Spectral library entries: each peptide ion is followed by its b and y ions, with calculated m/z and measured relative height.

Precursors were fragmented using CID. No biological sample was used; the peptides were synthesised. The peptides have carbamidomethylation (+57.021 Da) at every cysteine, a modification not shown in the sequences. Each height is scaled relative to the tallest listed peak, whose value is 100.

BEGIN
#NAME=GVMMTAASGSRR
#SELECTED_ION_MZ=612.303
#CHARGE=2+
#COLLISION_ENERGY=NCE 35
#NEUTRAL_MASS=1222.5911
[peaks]
mass:175.119, rel_int:19, ann:y1+
mass:288.138, rel_int:54, ann:b3+
mass:317.175, rel_int:5, ann:y6++
mass:331.220, rel_int:4, ann:y2+
mass:352.694, rel_int:19, ann:y7++
mass:403.217, rel_int:25, ann:y8++
mass:418.252, rel_int:7, ann:y3+
mass:419.178, rel_int:8, ann:b4+
mass:468.738, rel_int:48, ann:y9++
mass:475.274, rel_int:28, ann:y4+
mass:520.226, rel_int:24, ann:b5+
mass:534.258, rel_int:100, ann:y10++
mass:562.306, rel_int:44, ann:y5+
mass:583.792, rel_int:9, ann:y11++
mass:591.263, rel_int:46, ann:b6+
mass:633.343, rel_int:30, ann:y6+
mass:662.300, rel_int:17, ann:b7+
mass:704.380, rel_int:37, ann:y7+
mass:749.332, rel_int:7, ann:b8+
mass:805.427, rel_int:36, ann:y8+
mass:806.354, rel_int:13, ann:b9+
mass:893.386, rel_int:8, ann:b10+
mass:936.468, rel_int:18, ann:y9+
mass:1049.487, rel_int:100, ann:b11+
mass:1067.508, rel_int:78, ann:y10+
mass:1166.577, rel_int:1, ann:y11+
END

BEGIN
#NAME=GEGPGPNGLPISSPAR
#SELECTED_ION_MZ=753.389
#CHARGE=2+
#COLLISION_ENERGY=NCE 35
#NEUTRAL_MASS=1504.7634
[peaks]
mass:244.093, rel_int:1, ann:b3+
mass:246.156, rel_int:1, ann:y2+
mass:341.146, rel_int:1, ann:b4+
mass:343.209, rel_int:7, ann:y3+
mass:398.167, rel_int:1, ann:b5+
mass:420.751, rel_int:1, ann:y8++
mass:430.241, rel_int:7, ann:y4+
mass:449.261, rel_int:1, ann:y9++
mass:495.220, rel_int:1, ann:b6+
mass:506.283, rel_int:1, ann:y10++
mass:517.273, rel_int:16, ann:y5+
mass:554.809, rel_int:5, ann:y11++
mass:583.320, rel_int:2, ann:y12++
mass:609.263, rel_int:5, ann:b7+
mass:630.357, rel_int:2, ann:y6+
mass:631.846, rel_int:65, ann:y13++
mass:660.357, rel_int:82, ann:y14++
mass:666.284, rel_int:2, ann:b8+
mass:724.878, rel_int:2, ann:y15++
mass:727.410, rel_int:100, ann:y7+
mass:779.368, rel_int:18, ann:b9+
mass:840.494, rel_int:5, ann:y8+
mass:876.421, rel_int:1, ann:b10+
mass:897.515, rel_int:14, ann:y9+
mass:989.505, rel_int:8, ann:b11+
mass:1011.558, rel_int:2, ann:y10+
mass:1076.537, rel_int:3, ann:b12+
mass:1108.611, rel_int:10, ann:y11+
mass:1163.569, rel_int:4, ann:b13+
mass:1165.632, rel_int:3, ann:y12+
mass:1260.622, rel_int:1, ann:b14+
mass:1262.685, rel_int:1, ann:y13+
mass:1319.707, rel_int:1, ann:y14+
mass:1331.659, rel_int:2, ann:b15+
END

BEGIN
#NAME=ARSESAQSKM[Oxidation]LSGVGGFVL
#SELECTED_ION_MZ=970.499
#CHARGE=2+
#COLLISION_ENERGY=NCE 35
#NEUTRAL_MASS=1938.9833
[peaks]
mass:315.178, rel_int:1, ann:b3+
mass:378.239, rel_int:1, ann:y3+
mass:435.260, rel_int:1, ann:y4+
mass:444.220, rel_int:13, ann:b4+
mass:473.241, rel_int:1, ann:b9++
mass:492.282, rel_int:2, ann:y5+
mass:531.252, rel_int:7, ann:b5+
mass:562.313, rel_int:1, ann:y11++
mass:591.350, rel_int:3, ann:y6+
mass:602.289, rel_int:20, ann:b6+
mass:603.301, rel_int:9, ann:b11++
mass:605.829, rel_int:2, ann:y12++
mass:648.372, rel_int:6, ann:y7+
mass:675.328, rel_int:3, ann:b13++
mass:705.376, rel_int:2, ann:y14++
mass:724.862, rel_int:9, ann:b14++
mass:730.348, rel_int:51, ann:b7+
mass:735.404, rel_int:10, ann:y8+
mass:748.893, rel_int:3, ann:y15++
mass:753.372, rel_int:7, ann:b15++
mass:813.414, rel_int:4, ann:y16++
mass:817.380, rel_int:27, ann:b8+
mass:848.488, rel_int:15, ann:y9+
mass:855.417, rel_int:41, ann:b17++
mass:904.952, rel_int:100, ann:b18++
mass:945.475, rel_int:36, ann:b9+
mass:995.523, rel_int:6, ann:y10+
mass:1092.510, rel_int:12, ann:b10+
mass:1123.618, rel_int:5, ann:y11+
mass:1205.594, rel_int:16, ann:b11+
mass:1210.650, rel_int:11, ann:y12+
mass:1292.626, rel_int:10, ann:b12+
mass:1338.709, rel_int:5, ann:y13+
mass:1349.648, rel_int:5, ann:b13+
mass:1409.746, rel_int:2, ann:y14+
mass:1448.716, rel_int:12, ann:b14+
mass:1496.778, rel_int:6, ann:y15+
mass:1505.738, rel_int:2, ann:b15+
mass:1562.759, rel_int:1, ann:b16+
mass:1625.820, rel_int:1, ann:y16+
mass:1709.828, rel_int:1, ann:b17+
mass:1712.852, rel_int:3, ann:y17+
END

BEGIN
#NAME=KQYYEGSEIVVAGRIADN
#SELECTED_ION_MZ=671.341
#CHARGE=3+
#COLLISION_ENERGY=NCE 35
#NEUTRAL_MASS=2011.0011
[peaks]
mass:248.088, rel_int:40, ann:y2+
mass:257.161, rel_int:1, ann:b2+
mass:292.147, rel_int:2, ann:b4++
mass:319.125, rel_int:11, ann:y3+
mass:323.169, rel_int:1, ann:y6++
mass:358.688, rel_int:6, ann:y7++
mass:385.179, rel_int:4, ann:b6++
mass:408.222, rel_int:7, ann:y8++
mass:420.224, rel_int:1, ann:b3+
mass:432.209, rel_int:13, ann:y4+
mass:457.756, rel_int:12, ann:y9++
mass:493.217, rel_int:5, ann:b8++
mass:514.298, rel_int:5, ann:y10++
mass:549.759, rel_int:17, ann:b9++
mass:578.820, rel_int:11, ann:y11++
mass:583.287, rel_int:18, ann:b4+
mass:588.310, rel_int:16, ann:y5+
mass:599.293, rel_int:36, ann:b10++
mass:622.336, rel_int:17, ann:y12++
mass:645.331, rel_int:100, ann:y6+
mass:648.827, rel_int:75, ann:b11++
mass:650.846, rel_int:22, ann:y13++
mass:684.346, rel_int:39, ann:b12++
mass:712.330, rel_int:8, ann:b5+
mass:712.856, rel_int:8, ann:b13++
mass:715.368, rel_int:8, ann:y14++
mass:716.369, rel_int:35, ann:y7+
mass:769.352, rel_int:3, ann:b6+
mass:790.907, rel_int:60, ann:b14++
mass:815.437, rel_int:19, ann:y8+
mass:847.449, rel_int:85, ann:b15++
mass:856.384, rel_int:8, ann:b7+
mass:878.431, rel_int:7, ann:y16++
mass:914.505, rel_int:11, ann:y9+
mass:940.481, rel_int:85, ann:b17++
mass:942.460, rel_int:19, ann:y17++
mass:985.426, rel_int:5, ann:b8+
mass:1027.589, rel_int:3, ann:y10+
mass:1098.510, rel_int:10, ann:b9+
mass:1156.632, rel_int:1, ann:y11+
mass:1197.579, rel_int:6, ann:b10+
mass:1243.664, rel_int:1, ann:y12+
mass:1296.647, rel_int:1, ann:b11+
END

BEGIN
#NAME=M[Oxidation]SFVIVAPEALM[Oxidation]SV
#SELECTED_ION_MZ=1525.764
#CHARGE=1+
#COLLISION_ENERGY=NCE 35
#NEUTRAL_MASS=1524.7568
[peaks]
mass:465.238, rel_int:1, ann:y4+
mass:536.275, rel_int:1, ann:y5+
mass:594.296, rel_int:1, ann:b5+
mass:665.317, rel_int:2, ann:y6+
mass:693.364, rel_int:2, ann:b6+
mass:762.370, rel_int:100, ann:y7+
mass:764.401, rel_int:10, ann:b7+
mass:833.407, rel_int:73, ann:y8+
mass:861.454, rel_int:1, ann:b8+
mass:932.476, rel_int:16, ann:y9+
mass:990.496, rel_int:7, ann:b9+
mass:1045.560, rel_int:12, ann:y10+
mass:1061.534, rel_int:13, ann:b10+
mass:1144.628, rel_int:3, ann:y11+
mass:1174.618, rel_int:21, ann:b11+
mass:1291.697, rel_int:2, ann:y12+
mass:1321.653, rel_int:27, ann:b12+
mass:1408.685, rel_int:23, ann:b13+
END

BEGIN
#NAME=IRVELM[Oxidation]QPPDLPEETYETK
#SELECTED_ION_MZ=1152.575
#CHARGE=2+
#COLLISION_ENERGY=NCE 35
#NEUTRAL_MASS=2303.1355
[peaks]
mass:369.261, rel_int:1, ann:b3+
mass:377.203, rel_int:1, ann:y3+
mass:498.303, rel_int:6, ann:b4+
mass:540.266, rel_int:4, ann:y4+
mass:598.311, rel_int:1, ann:b10++
mass:611.388, rel_int:3, ann:b5+
mass:641.314, rel_int:11, ann:y5+
mass:654.853, rel_int:1, ann:b11++
mass:661.312, rel_int:1, ann:y11++
mass:703.379, rel_int:1, ann:b12++
mass:709.838, rel_int:1, ann:y12++
mass:758.423, rel_int:8, ann:b6+
mass:770.357, rel_int:10, ann:y6+
mass:832.422, rel_int:3, ann:b14++
mass:847.385, rel_int:1, ann:y14++
mass:882.945, rel_int:3, ann:b15++
mass:886.482, rel_int:41, ann:b7+
mass:899.399, rel_int:2, ann:y7+
mass:903.927, rel_int:1, ann:y15++
mass:964.477, rel_int:3, ann:b16++
mass:968.448, rel_int:1, ann:y16++
mass:983.534, rel_int:7, ann:b8+
mass:996.452, rel_int:53, ann:y8+
mass:1028.998, rel_int:10, ann:b17++
mass:1079.522, rel_int:10, ann:b18++
mass:1080.587, rel_int:3, ann:b9+
mass:1096.033, rel_int:1, ann:y18++
mass:1109.536, rel_int:95, ann:y9+
mass:1195.614, rel_int:100, ann:b10+
mass:1224.563, rel_int:6, ann:y10+
mass:1308.698, rel_int:50, ann:b11+
mass:1321.616, rel_int:7, ann:y11+
mass:1405.751, rel_int:1, ann:b12+
mass:1418.669, rel_int:60, ann:y12+
mass:1534.793, rel_int:12, ann:b13+
mass:1546.727, rel_int:1, ann:y13+
mass:1663.836, rel_int:13, ann:b14+
mass:1693.763, rel_int:2, ann:y14+
mass:1764.884, rel_int:5, ann:b15+
mass:1806.847, rel_int:5, ann:y15+
mass:1927.947, rel_int:6, ann:b16+
mass:1935.889, rel_int:1, ann:y16+
END

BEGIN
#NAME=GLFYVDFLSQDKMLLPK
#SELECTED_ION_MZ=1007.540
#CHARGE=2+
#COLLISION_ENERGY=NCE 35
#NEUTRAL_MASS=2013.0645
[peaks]
mass:318.181, rel_int:3, ann:b3+
mass:357.250, rel_int:8, ann:y3+
mass:470.334, rel_int:5, ann:y4+
mass:481.245, rel_int:4, ann:b4+
mass:530.297, rel_int:2, ann:y9++
mass:580.313, rel_int:7, ann:b5+
mass:601.374, rel_int:10, ann:y5+
mass:660.373, rel_int:5, ann:y11++
mass:695.340, rel_int:8, ann:b6+
mass:707.356, rel_int:2, ann:b12++
mass:717.887, rel_int:5, ann:y12++
mass:729.469, rel_int:22, ann:y6+
mass:767.421, rel_int:7, ann:y13++
mass:772.876, rel_int:4, ann:b13++
mass:829.418, rel_int:6, ann:b14++
mass:842.408, rel_int:15, ann:b7+
mass:844.496, rel_int:10, ann:y7+
mass:848.953, rel_int:7, ann:y14++
mass:922.487, rel_int:20, ann:y15++
mass:934.487, rel_int:7, ann:b16++
mass:955.492, rel_int:34, ann:b8+
mass:972.555, rel_int:18, ann:y8+
mass:979.029, rel_int:5, ann:y16++
mass:1042.524, rel_int:8, ann:b9+
mass:1059.587, rel_int:45, ann:y9+
mass:1170.583, rel_int:5, ann:b10+
mass:1172.671, rel_int:22, ann:y10+
mass:1285.610, rel_int:10, ann:b11+
mass:1319.739, rel_int:31, ann:y11+
mass:1413.705, rel_int:4, ann:b12+
mass:1434.766, rel_int:31, ann:y12+
mass:1533.834, rel_int:9, ann:y13+
mass:1544.745, rel_int:8, ann:b13+
mass:1657.829, rel_int:24, ann:b14+
mass:1696.898, rel_int:2, ann:y14+
mass:1770.913, rel_int:100, ann:b15+
mass:1843.966, rel_int:1, ann:y15+
mass:1867.966, rel_int:1, ann:b16+
END

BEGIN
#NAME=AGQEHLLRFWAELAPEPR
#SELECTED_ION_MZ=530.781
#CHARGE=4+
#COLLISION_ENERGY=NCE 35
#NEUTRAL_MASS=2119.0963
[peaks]
mass:175.119, rel_int:1, ann:y1+
mass:201.111, rel_int:1, ann:y3++
mass:249.637, rel_int:39, ann:y4++
mass:257.124, rel_int:1, ann:b3+
mass:262.117, rel_int:1, ann:b5++
mass:272.172, rel_int:8, ann:y2+
mass:285.156, rel_int:6, ann:y5++
mass:302.503, rel_int:1, ann:b8+++
mass:341.698, rel_int:2, ann:y6++
mass:351.526, rel_int:1, ann:b9+++
mass:375.201, rel_int:1, ann:b7++
mass:386.167, rel_int:1, ann:b4+
mass:401.214, rel_int:3, ann:y3+
mass:406.219, rel_int:1, ann:y7++
mass:413.552, rel_int:1, ann:b10+++
mass:437.232, rel_int:1, ann:b11+++
mass:453.251, rel_int:1, ann:b8++
mass:480.246, rel_int:12, ann:b12+++
mass:495.605, rel_int:1, ann:y12+++
mass:498.267, rel_int:93, ann:y4+
mass:523.226, rel_int:1, ann:b5+
mass:526.785, rel_int:1, ann:b9++
mass:533.300, rel_int:1, ann:y13+++
mass:569.304, rel_int:5, ann:y5+
mass:573.970, rel_int:1, ann:b15+++
mass:608.311, rel_int:1, ann:y10++
mass:616.985, rel_int:42, ann:b16+++
mass:619.825, rel_int:1, ann:b10++
mass:649.336, rel_int:1, ann:b17+++
mass:655.344, rel_int:3, ann:b11++
mass:664.687, rel_int:4, ann:y16+++
mass:682.388, rel_int:2, ann:y6+
mass:683.694, rel_int:2, ann:y17+++
mass:686.362, rel_int:1, ann:y11++
mass:719.865, rel_int:68, ann:b12++
mass:742.904, rel_int:1, ann:y12++
mass:749.394, rel_int:1, ann:b7+
mass:776.407, rel_int:100, ann:b13++
mass:799.446, rel_int:1, ann:y13++
mass:811.926, rel_int:51, ann:b14++
mass:860.452, rel_int:1, ann:b15++
mass:867.976, rel_int:1, ann:y14++
mass:882.468, rel_int:1, ann:y8+
mass:905.495, rel_int:1, ann:b8+
mass:924.973, rel_int:1, ann:b16++
mass:932.497, rel_int:1, ann:y15++
mass:1052.564, rel_int:1, ann:b9+
mass:1238.643, rel_int:1, ann:b10+
mass:1551.807, rel_int:1, ann:b13+
END